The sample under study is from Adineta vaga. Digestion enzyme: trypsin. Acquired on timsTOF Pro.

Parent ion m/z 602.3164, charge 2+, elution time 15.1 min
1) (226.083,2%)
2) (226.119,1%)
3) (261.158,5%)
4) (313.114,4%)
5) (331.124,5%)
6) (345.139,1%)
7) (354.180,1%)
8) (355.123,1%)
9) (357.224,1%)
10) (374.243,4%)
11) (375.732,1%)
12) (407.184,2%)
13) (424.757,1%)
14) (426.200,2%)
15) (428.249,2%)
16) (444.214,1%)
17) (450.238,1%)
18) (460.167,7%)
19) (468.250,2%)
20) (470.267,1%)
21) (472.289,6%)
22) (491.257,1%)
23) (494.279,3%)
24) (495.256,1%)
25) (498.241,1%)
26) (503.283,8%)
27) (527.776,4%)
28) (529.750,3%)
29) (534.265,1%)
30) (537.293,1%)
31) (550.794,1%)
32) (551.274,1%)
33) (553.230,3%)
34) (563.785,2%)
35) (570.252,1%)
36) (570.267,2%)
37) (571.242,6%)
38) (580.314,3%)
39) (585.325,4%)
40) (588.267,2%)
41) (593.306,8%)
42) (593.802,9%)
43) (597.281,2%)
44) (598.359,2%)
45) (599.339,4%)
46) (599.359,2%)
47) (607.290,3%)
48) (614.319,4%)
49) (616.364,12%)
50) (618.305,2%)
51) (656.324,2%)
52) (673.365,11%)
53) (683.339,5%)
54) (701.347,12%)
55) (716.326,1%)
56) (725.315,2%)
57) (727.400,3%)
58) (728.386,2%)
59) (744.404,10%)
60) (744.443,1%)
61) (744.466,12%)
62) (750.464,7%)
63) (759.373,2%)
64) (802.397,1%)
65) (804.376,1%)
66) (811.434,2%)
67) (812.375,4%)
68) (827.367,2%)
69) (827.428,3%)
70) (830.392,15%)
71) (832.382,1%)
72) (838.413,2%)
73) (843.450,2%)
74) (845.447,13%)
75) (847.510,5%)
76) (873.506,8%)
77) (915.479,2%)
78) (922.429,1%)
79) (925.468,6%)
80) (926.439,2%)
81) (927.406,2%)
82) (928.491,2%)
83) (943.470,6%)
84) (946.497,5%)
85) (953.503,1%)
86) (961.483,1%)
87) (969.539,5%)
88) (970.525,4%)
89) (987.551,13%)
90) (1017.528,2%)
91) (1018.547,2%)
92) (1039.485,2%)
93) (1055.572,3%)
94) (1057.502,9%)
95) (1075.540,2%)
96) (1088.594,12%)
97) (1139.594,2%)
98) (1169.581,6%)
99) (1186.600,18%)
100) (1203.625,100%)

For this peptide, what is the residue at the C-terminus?
Lysine, K.

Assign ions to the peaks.
y2 +NK at 261.158 | y3 +I at 374.243 | y4 +E at 503.283 | y5 +L at 616.364 | y6 +K at 744.466 | y7 +E at 873.506 | y8 +N at 987.551 | y8^2 at 494.279 | y9 +T at 1088.594 | b3 +DTN at 331.124 | b4 +E at 460.167 | b5 +K at 588.267 | b6 +L at 701.347 | b7 +E at 830.392 | b8 +I at 943.470 | b9 +N at 1057.502 | y5-H2O at 598.359 | y5-NH3 at 599.339 | y7-H2O^2 at 428.249 | y8-H2O at 969.539 | y8-NH3 at 970.525 | b3-H2O at 313.114 | b5-H2O at 570.252 | b5-NH3 at 571.242 | b6-H2O at 683.339 | b7-H2O at 812.375 | b7-NH3^2 at 407.184 | b8-H2O at 925.468 | b8-NH3 at 926.439 | a7 at 802.397 | a8 at 915.479 | parent-H2O^2 at 593.306 | parent-NH3^2 at 593.802 | parent at 1203.625 | int(TNE) at 345.139

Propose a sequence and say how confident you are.
DTNEKLEINK
Confidence in the match: very strong
Runners-up: -

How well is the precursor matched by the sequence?
By calculation the m/z is 602.3144, which means an error of +3.3 ppm.

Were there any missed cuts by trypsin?
1 in total, after K5.